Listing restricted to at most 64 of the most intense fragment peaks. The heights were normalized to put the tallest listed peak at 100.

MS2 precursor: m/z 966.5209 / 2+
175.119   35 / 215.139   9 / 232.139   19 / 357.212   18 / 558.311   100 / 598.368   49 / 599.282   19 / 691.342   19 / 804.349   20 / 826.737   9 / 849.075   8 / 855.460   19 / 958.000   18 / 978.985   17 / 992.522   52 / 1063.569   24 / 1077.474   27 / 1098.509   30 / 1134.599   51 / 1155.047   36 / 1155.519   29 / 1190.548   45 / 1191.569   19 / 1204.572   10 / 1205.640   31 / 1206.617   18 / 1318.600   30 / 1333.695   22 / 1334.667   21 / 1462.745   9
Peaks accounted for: 175.119 -> y_1 +R | 598.368 -> y_5 | 855.460 -> y_7 +EQ | 992.522 -> y_8 +H | 1063.569 -> y_9 +A | 1134.599 -> y_10 +A | 1205.640 -> y_11 +A | 1333.695 -> y_12 +Q | 1462.745 -> y_13 +E | 215.139 -> b_2 +TL | 357.212 -> b_4 +AA | 1206.617 -> b_12 | 1334.667 -> b_13 +Q | 958.000 -> p-NH3²⁺
Matches:
1. TLAALEQAAAHEQPLNVR [high, 99%]
Chemical formula: C83H138N26O27; Precursor error: +2.5 ppm; Intensity explained: 46%; Bonds covered: 12 of 17; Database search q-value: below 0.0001; From protein: Multifunctional CCA protein (cca, Q88QU2); Location: 216-233; Neutral mass: 1931.027 Da

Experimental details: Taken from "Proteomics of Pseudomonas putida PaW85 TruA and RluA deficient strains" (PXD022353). The biological source of the sample is Pseudomonas putida KT2440. Recorded for this sample: strain: PaW85 (KT2440 isogenic); material: whole cells; genotype: truA deletion; medium: M9 glucose + casamino acids; time: mid-log phase. The proteins had been digested by trypsin. Recorded on LTQ Orbitrap XL.